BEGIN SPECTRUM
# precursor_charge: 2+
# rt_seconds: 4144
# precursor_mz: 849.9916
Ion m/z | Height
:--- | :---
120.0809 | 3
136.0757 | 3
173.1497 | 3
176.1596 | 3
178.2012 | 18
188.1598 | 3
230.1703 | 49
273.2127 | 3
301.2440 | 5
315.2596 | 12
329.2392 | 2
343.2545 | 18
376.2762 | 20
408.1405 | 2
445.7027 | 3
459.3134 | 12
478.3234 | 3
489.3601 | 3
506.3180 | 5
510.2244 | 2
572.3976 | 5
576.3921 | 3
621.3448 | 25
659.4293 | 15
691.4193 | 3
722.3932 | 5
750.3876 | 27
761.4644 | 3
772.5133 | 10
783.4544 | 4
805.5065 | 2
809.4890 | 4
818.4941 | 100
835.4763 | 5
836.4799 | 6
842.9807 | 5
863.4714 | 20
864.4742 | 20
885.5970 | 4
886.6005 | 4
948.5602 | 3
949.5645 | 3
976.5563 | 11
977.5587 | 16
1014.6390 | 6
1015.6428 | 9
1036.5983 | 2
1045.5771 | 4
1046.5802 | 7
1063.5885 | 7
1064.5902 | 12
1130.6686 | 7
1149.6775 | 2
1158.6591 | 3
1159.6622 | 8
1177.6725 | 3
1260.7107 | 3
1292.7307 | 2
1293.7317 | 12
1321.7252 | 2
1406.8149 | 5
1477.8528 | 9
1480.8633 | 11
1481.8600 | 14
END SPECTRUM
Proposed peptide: [TMT6plex]-LYDEIISLM[Oxidation]K[TMT6plex]
Certainty: 99%
Other contenders: none in contention
PTMs: a TMT 6/10/11-plex tag on the N-terminus, oxidation on M9 and a TMT 6/10/11-plex tag on K10 | Molecular formula: C72[13C]8H133N13[15N]2O22S | Calculated monoisotopic mass: 1697.9679 Da | Share of listed intensity explained: 67% | Cleavages seen: 8 of 9 | Residues whose order the peaks leave open: L8-M9
Labelled peaks: 376.2762 y1 +K[TMT6plex]; 343.2545 b1 +[TMT6plex]-L; 506.3180 b2 +Y; 621.3448 b3 +D; 750.3876 b4 +E; 863.4714 b5 +I; 976.5563 b6 +I; 1063.5885 b7 +S; 459.3134 y2-CH4SO; 572.3976 y3-CH4SO; 659.4293 y4-CH4SO; 772.5133 y5-CH4SO; 818.4941 y5-H2O; 885.5970 y6-CH4SO; 1014.6390 y7-CH4SO; 1292.7307 y9-CH4SO; 1045.5771 b7-H2O; 1158.6591 b8-H2O; 315.2596 a1; 478.3234 a2; 722.3932 a4; 835.4763 a5; 948.5602 a6; 408.1405 internal YDE; 136.0757 Y immonium; 230.1703 whole tag; 836.4799 a5 isotope; 864.4742 b5 isotope; 886.6005 y6-CH4SO isotope

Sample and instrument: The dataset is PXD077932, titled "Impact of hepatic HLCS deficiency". The sample was obtained from Mus musculus. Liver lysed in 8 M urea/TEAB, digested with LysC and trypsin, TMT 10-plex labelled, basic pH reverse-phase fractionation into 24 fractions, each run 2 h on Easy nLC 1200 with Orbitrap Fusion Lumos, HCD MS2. Sample details: run type: fraction series; material: liver; genotype: Hlcs floxed; time: 24 h fasted; tmt mix: eGFP-injected control and iCre-injected Hlcs liver knockout; fraction: 8. For digestion, trypsin was used. Mass spectrometer Orbitrap Fusion Lumos, fragmentation HCD.